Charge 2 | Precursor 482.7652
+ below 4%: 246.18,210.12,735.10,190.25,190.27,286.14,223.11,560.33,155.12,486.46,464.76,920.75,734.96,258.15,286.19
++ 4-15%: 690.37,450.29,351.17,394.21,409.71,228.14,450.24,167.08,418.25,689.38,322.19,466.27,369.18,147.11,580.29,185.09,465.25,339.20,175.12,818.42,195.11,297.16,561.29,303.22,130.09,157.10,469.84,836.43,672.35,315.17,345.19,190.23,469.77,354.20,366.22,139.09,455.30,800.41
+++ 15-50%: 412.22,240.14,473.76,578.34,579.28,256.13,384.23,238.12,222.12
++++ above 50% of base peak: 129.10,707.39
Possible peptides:
  EKEQFRK: 90%
Modified residues: none | Intensity explained: 52%
Interpreted peaks: 147.11 = y1 | 303.22 = y2 | 450.29 = y3 | 578.34 = y4 | 707.39 = y5 | 354.20 = y5^2 | 418.25 = y6^2 | 258.15 = b2 | 818.42 = b6 | 409.71 = b6^2 | 129.10 = y1-H2O | 130.09 = y1-NH3 | 286.19 = y2-NH3 | 560.33 = y4-H2O | 689.38 = y5-H2O | 690.37 = y5-NH3 | 345.19 = y5-H2O^2 | 240.14 = b2-H2O | 369.18 = b3-H2O | 800.41 = b6-H2O | 473.76 = p-H2O^2

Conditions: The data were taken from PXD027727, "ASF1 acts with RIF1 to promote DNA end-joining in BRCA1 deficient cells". Species sampled: Homo sapiens. The sample: strain: HEK293T; material: cells; genotype: SFB tag knock-in at endogenous RIF1 N-terminus; treatment: bait: SFB-RIF1; extract: chromatin fraction, tandem affinity purification. Protein digestion was performed with trypsin. Recorded with HCD fragmentation (instrument: Q Exactive HF).